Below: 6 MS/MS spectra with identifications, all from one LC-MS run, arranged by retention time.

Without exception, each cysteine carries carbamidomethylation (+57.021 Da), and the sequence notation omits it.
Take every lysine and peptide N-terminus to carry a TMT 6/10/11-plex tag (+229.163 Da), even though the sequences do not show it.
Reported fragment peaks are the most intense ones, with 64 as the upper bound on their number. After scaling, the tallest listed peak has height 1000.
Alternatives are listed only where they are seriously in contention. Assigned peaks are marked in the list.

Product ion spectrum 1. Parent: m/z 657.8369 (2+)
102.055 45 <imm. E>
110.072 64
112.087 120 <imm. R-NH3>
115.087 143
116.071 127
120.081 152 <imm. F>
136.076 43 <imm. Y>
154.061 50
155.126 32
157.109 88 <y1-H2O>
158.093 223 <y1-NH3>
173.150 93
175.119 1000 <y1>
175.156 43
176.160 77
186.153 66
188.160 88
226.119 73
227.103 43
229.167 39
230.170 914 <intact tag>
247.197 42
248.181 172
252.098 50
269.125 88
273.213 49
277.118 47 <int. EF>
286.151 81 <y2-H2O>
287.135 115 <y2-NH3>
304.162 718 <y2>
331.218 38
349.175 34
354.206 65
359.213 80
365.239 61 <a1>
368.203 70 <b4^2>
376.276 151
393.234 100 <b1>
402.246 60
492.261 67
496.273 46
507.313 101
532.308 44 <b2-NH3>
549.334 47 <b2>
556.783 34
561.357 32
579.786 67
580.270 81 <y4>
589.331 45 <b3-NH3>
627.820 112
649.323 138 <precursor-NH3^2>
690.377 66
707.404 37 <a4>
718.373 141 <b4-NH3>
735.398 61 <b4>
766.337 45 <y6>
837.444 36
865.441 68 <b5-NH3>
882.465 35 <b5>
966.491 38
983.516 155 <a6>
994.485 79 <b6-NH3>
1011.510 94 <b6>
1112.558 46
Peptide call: YRGEFEER
Reliability: 99%
Alternative assignments: nothing close
Mods: only the fixed ones | Mass error: +1.9 ppm | Stretches of unproven order: G3-E4

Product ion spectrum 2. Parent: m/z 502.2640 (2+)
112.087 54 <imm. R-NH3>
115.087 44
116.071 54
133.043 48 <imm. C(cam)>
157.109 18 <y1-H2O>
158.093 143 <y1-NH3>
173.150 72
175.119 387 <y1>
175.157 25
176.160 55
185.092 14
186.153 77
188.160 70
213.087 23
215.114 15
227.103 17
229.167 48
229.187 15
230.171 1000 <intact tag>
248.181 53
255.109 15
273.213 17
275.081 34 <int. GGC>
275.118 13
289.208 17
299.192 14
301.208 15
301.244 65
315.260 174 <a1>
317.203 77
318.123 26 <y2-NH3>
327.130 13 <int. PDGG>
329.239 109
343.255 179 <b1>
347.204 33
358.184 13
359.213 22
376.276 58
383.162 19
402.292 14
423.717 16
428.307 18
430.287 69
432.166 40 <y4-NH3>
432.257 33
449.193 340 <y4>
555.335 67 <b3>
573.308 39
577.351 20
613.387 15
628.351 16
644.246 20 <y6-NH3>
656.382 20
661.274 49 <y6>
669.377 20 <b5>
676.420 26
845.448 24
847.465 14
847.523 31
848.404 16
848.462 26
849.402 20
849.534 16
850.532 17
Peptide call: LPDGGCR
Reliability: 85%
Alternative assignments: nothing close
Mods: only the fixed ones | Mass error: +1.5 ppm | From protein: Actin depolymerizing factor ADF/cofilin (ADF, R1D9G4) | Taxon: Emiliania huxleyi | Stretches of unproven order: P2-D3

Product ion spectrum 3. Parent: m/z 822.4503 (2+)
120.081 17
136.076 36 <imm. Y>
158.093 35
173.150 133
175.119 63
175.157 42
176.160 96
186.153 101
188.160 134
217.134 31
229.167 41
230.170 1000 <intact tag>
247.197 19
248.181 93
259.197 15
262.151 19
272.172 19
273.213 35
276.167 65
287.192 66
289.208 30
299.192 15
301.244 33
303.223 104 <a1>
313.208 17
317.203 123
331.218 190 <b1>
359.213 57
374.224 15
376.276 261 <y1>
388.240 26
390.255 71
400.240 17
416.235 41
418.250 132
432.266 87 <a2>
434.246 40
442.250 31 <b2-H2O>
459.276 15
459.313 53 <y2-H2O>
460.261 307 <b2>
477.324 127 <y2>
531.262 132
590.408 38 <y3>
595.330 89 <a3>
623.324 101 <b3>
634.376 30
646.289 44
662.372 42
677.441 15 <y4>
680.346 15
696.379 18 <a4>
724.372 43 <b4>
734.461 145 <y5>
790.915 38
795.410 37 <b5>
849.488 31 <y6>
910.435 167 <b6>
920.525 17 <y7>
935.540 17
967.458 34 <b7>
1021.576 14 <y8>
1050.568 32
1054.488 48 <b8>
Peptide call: TEYTADGSITK
Reliability: 99%
Alternative assignments: nothing close
Mods: only the fixed ones | Mass error: +2.5 ppm | From protein: Cysteine synthase (EMIHUDRAFT_442172, R1F849) | Taxon: Emiliania huxleyi | Stretches of unproven order: none

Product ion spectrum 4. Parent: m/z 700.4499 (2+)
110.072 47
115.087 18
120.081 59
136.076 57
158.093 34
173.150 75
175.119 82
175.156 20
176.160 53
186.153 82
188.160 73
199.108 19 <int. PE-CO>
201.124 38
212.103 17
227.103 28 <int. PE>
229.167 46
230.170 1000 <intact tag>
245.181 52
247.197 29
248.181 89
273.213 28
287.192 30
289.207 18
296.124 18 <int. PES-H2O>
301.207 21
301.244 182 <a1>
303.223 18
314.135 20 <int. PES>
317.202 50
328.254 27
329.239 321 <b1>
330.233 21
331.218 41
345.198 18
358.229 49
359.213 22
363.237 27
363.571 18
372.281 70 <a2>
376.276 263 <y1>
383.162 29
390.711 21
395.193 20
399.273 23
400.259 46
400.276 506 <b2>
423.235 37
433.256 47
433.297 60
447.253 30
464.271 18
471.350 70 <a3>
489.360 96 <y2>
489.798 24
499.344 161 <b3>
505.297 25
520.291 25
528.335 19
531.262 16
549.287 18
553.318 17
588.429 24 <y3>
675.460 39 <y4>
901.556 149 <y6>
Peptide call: VAVPESVLK
Reliability: 99%
Alternative assignments: nothing close
Mods: only the fixed ones | Mass error: +0.0 ppm | From protein: 60S ribosomal protein L7 (EMIHUDRAFT_433254, R1BP93) | Taxon: Emiliania huxleyi | Stretches of unproven order: P4-E5

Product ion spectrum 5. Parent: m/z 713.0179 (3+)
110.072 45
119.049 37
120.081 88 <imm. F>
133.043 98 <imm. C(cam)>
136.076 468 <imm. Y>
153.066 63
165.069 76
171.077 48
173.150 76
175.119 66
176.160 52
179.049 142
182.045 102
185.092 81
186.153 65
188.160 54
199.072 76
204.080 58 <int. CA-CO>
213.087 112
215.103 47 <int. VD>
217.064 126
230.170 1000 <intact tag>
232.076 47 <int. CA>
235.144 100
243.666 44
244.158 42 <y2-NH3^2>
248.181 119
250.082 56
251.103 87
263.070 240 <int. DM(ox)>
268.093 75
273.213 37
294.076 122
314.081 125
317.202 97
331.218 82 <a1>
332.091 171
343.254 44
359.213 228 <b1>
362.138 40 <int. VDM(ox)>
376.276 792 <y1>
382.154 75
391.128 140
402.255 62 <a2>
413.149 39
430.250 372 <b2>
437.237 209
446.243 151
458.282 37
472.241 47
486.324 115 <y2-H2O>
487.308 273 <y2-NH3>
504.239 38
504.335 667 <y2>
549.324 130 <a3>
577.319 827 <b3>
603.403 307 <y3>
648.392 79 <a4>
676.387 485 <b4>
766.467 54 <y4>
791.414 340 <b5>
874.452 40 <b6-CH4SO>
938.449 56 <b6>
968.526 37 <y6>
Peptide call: EAFVDM(ox)CASDYVQK
Reliability: 99%
Alternative assignments: nothing close
Mods: oxidation on M6 | Mass error: +2.1 ppm | From protein: Geranylgeranyl diphosphate reductase, chloroplastic (EMIHUDRAFT_432259, R1C779) | Taxon: Emiliania huxleyi | Stretches of unproven order: C7-A8, S9-D10

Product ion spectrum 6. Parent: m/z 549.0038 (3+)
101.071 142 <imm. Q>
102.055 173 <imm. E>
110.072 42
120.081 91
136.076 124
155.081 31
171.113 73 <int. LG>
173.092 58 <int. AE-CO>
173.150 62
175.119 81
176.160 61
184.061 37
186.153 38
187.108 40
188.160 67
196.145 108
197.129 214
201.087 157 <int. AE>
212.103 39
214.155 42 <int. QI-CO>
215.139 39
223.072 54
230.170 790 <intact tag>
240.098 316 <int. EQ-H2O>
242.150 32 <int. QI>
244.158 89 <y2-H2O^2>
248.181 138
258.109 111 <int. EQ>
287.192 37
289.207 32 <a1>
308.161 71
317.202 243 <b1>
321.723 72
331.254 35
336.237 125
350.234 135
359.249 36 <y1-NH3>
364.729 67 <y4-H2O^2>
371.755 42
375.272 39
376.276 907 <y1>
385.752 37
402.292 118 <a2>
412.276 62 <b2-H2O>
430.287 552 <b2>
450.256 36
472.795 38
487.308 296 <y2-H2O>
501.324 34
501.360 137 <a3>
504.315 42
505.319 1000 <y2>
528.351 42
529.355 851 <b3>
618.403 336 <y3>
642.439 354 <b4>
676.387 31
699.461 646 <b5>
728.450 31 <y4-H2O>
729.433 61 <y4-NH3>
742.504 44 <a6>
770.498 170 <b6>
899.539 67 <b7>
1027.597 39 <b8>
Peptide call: SLVLGAEQIEK
Reliability: 99%
Alternative assignments: nothing close
Mods: only the fixed ones | Mass error: +1.9 ppm | Stretches of unproven order: none

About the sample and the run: Organism of origin: Emiliania huxleyi. The sample was digested using trypsin. The spectra come from Q Exactive HF, and fragmentation was by HCD.